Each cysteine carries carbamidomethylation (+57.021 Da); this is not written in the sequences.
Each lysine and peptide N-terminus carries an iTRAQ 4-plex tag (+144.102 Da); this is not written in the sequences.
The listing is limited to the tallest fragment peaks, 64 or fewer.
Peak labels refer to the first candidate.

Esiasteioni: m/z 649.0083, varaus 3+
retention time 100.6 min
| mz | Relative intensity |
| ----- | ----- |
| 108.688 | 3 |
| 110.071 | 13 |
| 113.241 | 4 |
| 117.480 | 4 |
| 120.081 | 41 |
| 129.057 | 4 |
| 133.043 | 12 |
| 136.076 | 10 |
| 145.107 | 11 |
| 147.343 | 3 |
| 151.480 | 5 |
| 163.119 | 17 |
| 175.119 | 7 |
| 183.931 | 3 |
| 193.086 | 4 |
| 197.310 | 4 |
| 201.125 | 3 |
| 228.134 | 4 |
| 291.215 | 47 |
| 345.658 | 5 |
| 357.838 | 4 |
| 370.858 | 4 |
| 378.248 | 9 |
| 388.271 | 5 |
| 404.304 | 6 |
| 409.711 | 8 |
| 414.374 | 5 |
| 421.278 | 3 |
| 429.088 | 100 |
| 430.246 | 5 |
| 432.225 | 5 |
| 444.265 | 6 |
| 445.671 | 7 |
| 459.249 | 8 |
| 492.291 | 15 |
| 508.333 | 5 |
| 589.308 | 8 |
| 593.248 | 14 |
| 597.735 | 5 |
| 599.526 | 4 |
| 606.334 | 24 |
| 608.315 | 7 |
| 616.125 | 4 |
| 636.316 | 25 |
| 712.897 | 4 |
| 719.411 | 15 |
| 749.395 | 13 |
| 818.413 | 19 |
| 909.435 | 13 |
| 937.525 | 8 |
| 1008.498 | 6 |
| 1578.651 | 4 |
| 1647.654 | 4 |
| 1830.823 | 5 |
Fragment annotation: 291.215 is y1 +K; 378.248 is y2 +S; 492.291 is y3 +N; 606.334 is y4 +N; 719.411 is y5 +I; 937.525 is y7 +FA; 432.225 is b3 +TGE; 636.316 is b5 +GF; 749.395 is b6 +L; 909.435 is b7 +C; 1008.498 is b8 +V; 589.308 is y4-NH3; 608.315 is a5; 120.081 is imm. F; 133.043 is imm. C(cam)
Proposed peptide: TGEGFLCVFAINNSK [99%]
Modifications: only the fixed ones
Elemental formula: C81[13C]6H137N21[15N]2O25S
Error: +0.6 ppm
Intensity explained: 42%
Bonds covered: 10 of 14
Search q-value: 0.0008
Taxon: Homo sapiens
Order not fixed by the main ion series: T1-E3, G4-F5, F9-A10

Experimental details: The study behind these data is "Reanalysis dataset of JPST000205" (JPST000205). The sample under study is from Homo sapiens. Sample details: strain: HCT116; material: cells; health: colorectal cancer; itraq mix: metastatic clone (116, 117) vs non-metastatic parent clone (114, 115). Enzymatic digestion was performed using trypsin. Tandem mass spectra were obtained on LTQ Orbitrap Velos.